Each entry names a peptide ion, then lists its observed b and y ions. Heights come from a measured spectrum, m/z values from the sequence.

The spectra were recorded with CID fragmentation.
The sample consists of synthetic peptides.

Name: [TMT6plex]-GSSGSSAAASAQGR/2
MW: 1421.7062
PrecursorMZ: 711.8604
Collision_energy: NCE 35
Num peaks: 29
232.14 85 y2
287.19 158 b1
330.67 24 y7++
360.20 73 y3
366.19 24 y8++
374.22 158 b2
409.71 61 y9++
431.24 171 y4
461.26 231 b3
481.74 158 y11++
518.27 463 y5
525.25 12 y12++
568.77 49 y13++
589.31 366 y6
605.31 219 b5
660.34 646 y7
692.34 402 b6
731.38 219 y8
763.38 695 b7
818.41 475 y9
834.42 999 b8
905.45 999 b9
962.47 329 y11
992.48 426 b10
1049.50 341 y12
1063.52 280 b11
1136.53 183 y13
1191.58 195 b12
1248.60 402 b13

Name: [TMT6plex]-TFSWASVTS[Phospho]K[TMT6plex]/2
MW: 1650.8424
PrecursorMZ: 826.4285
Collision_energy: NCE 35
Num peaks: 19
331.22 190 b1
376.28 999 y1
478.29 230 b2
543.27 110 y2
544.27 70 y7++
565.32 280 b3
644.32 240 y3
661.32 90 y9++
743.39 100 y4
751.40 869 b4
830.42 30 y5
901.46 260 y6
909.47 240 b6
1008.54 559 b7
1087.54 130 y7
1109.58 260 b8
1174.57 90 y8
1276.58 110 b9
1321.64 90 y9

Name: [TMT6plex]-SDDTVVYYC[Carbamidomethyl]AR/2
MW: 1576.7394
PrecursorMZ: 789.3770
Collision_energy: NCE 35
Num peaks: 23
246.16 20 y2
317.20 60 b1
366.66 20 y5++
406.19 30 y3
416.19 20 y6++
432.23 310 b2
547.26 919 b3
569.25 110 y4
573.77 80 y9++
631.28 20 y10++
648.30 140 b4
732.31 240 y5
747.37 340 b5
831.38 180 y6
846.44 400 b6
930.45 80 y7
1009.50 300 b7
1031.50 999 y8
1146.52 340 y9
1172.57 110 b8
1261.55 80 y10
1332.60 40 b9
1403.64 130 b10

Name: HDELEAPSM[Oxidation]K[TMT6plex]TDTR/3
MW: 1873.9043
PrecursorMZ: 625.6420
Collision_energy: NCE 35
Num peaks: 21
248.11 14 b4++
253.09 153 b2
276.17 486 y2
382.14 55 b3
391.19 14 y3
492.24 14 y4
495.22 97 b4
513.71 14 b9++
542.29 14 y7++
590.81 291 y8++
690.85 153 y10++
692.34 28 b10++
695.30 153 b6
747.40 222 y11++
792.35 28 b7
800.38 999 b12++
811.92 458 y12++
849.50 42 y5
850.90 55 b13++
869.43 500 y13++
879.38 14 b8

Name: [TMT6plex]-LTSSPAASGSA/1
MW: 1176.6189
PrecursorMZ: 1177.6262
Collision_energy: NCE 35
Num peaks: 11
392.18 10 y5
531.33 430 b3
560.27 240 y7
618.37 869 b4
647.30 50 y8
715.42 50 b5
786.46 779 b6
857.49 999 b7
944.53 719 b8
1001.55 360 b9
1088.58 629 b10

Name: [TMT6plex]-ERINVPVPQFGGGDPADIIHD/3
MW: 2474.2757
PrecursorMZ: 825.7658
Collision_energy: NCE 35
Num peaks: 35
271.10 80 y2
384.19 30 y3
469.78 30 b6++
497.27 40 y4
505.23 50 y10++
519.32 190 b7++
567.85 20 b8++
612.30 20 y5
631.87 130 b9++
683.34 20 y6
705.41 100 b10++
719.83 60 y14++
733.92 30 b11++
742.44 20 b4
762.43 60 b12++
769.37 30 y15++
780.39 270 y7
790.94 20 b13++
841.51 60 b5
848.45 999 b14++
895.42 10 y8
896.98 10 b15++
932.50 40 b16++
938.56 10 b6
952.44 10 y9
980.99 20 y19++
990.01 589 b17++
1009.46 60 y10
1037.63 260 b7
1046.55 390 b18++
1066.48 60 y11
1103.10 529 b19++
1213.55 40 y12
1262.74 10 b9
1438.66 30 y14

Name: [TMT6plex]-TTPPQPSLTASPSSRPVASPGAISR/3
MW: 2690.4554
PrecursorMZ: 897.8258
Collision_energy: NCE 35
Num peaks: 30
331.22 70 b1
344.19 10 y7++
432.27 150 b2
600.35 50 y6
687.38 30 y7
691.38 60 y14++
734.90 40 y15++
754.43 390 b5
758.42 20 y8
770.42 30 y16++
820.94 40 y17++
857.48 20 y9
869.47 120 b15++
877.48 180 y18++
921.00 20 y19++
938.51 20 b7
954.54 150 y10
969.52 320 y20++
1033.55 40 y21++
1046.57 50 b19++
1051.60 10 b8
1082.08 230 y22++
1130.61 999 y23++
1152.65 20 b9
1159.12 80 b22++
1181.13 280 y24++
1215.66 10 b23++
1223.68 20 b10
1259.18 40 b24++
1310.72 20 b11

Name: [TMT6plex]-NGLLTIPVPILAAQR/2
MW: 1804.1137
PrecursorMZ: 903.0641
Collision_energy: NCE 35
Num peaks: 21
344.21 50 b1
401.23 100 b2
445.25 10 y4
514.32 210 b3
558.34 20 y5
627.40 200 b4
728.45 330 b5
768.47 130 y7
841.53 290 b6
867.54 20 y8
938.59 10 b7
964.59 999 y9
1037.66 110 b8
1077.68 190 y10
1178.73 300 y11
1247.79 20 b10
1291.81 190 y12
1360.88 10 b11
1404.89 30 y13
1461.92 50 y14
1631.01 20 b14

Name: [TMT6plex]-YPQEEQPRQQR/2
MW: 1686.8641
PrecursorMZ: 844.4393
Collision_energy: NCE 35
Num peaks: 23
393.23 799 b1
406.73 10 y6++
431.24 110 y3
471.25 60 y7++
490.29 30 b2
587.34 30 y4
618.34 270 b3
629.32 130 b8++
648.33 999 y10++
684.39 190 y5
693.35 150 b9++
747.39 619 b4
757.38 370 b10++
812.45 939 y6
876.43 769 b5
941.49 370 y7
1004.49 549 b6
1070.53 40 y8
1198.59 50 y9
1257.64 160 b8
1295.65 390 y10
1385.70 20 b9
1513.76 270 b10

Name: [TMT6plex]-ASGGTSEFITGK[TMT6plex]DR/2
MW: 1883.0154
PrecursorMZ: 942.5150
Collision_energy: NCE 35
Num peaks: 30
301.21 50 b1
388.24 50 b2
445.26 60 b3
502.28 40 b4
603.33 60 b5
641.35 10 y9++
647.40 20 y3
690.36 60 b6
704.43 80 y4
720.39 20 y11++
748.90 30 y12++
792.41 110 y13++
797.95 30 b12++
805.47 130 y5
819.40 240 b7
855.46 999 b13++
918.56 100 y6
966.47 120 b8
1065.63 180 y7
1079.56 100 b9
1180.60 40 b10
1194.67 40 y8
1237.63 10 b11
1281.70 60 y9
1382.75 20 y10
1439.77 30 y11
1496.79 50 y12
1583.82 80 y13
1594.88 20 b12
1709.91 270 b13